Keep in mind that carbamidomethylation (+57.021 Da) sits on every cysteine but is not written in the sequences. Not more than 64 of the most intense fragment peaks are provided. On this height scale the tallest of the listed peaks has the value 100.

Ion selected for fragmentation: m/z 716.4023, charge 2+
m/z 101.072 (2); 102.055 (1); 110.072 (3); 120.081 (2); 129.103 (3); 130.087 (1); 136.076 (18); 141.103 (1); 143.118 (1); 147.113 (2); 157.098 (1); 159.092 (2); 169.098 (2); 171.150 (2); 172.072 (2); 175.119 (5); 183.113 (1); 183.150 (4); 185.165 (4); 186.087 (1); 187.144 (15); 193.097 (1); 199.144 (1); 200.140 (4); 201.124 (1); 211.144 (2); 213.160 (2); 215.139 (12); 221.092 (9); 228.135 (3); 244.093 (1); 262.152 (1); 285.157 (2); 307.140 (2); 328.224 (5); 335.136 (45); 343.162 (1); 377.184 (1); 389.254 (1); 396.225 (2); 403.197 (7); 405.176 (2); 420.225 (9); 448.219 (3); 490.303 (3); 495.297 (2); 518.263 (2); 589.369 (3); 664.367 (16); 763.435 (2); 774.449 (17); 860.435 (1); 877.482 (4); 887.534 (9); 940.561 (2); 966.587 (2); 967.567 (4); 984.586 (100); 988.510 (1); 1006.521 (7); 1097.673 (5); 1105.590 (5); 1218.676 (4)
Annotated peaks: 175.119: y1, 389.254: y3, 490.303: y4, 589.369: y5, 774.449: y7, 887.534: y8, 984.586: y9, 1097.673: y10, 221.092: b2, 335.136: b3, 448.219: b4, 967.567: y9-NH3, 193.097: a2, 307.140: a3, 420.225: a4, 172.072: int. GN, 183.113: int. VT-H2O, 183.150: int. LP-CO, 186.087: int. GQ, 187.144: int. TL-CO, 200.140: int. NL-CO, 201.124: int. VT, 211.144: int. LP, 215.139: int. TL, 228.135: int. NL, 285.157: int. GNL, 396.225: int. PLGQ, 495.297: int. PLGQV, 101.072: Imm-Q, 136.076: Imm-Y
Likeliest peptide: YGNLPLGQVTTLR (secure)
Molecular formula: C64H106N18O19 | Theoretical neutral mass: 1430.7882 Da | Mass error: +1.3 ppm | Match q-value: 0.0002 | Protein match: Linear gramicidin synthase subunit D (lgrD5, A0ABY3YZT7) | Location: 290-302 | Organism: Streptomyces rimosus | Order not fixed by the main ion series: Y1-G2, G7-Q8, T11-L12

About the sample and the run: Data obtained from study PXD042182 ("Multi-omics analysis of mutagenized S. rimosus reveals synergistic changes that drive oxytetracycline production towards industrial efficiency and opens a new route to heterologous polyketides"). Source organism: Streptomyces rimosus subsp. rimosus. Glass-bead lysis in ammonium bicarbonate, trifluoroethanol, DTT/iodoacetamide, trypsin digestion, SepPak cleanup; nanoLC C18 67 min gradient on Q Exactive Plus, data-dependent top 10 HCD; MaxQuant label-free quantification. Sample conditions: material: cells. The peptides come from proteins digested with trypsin. Multiply charged fragments may be listed at their singly charged m/z, since the data were charge-deconvoluted.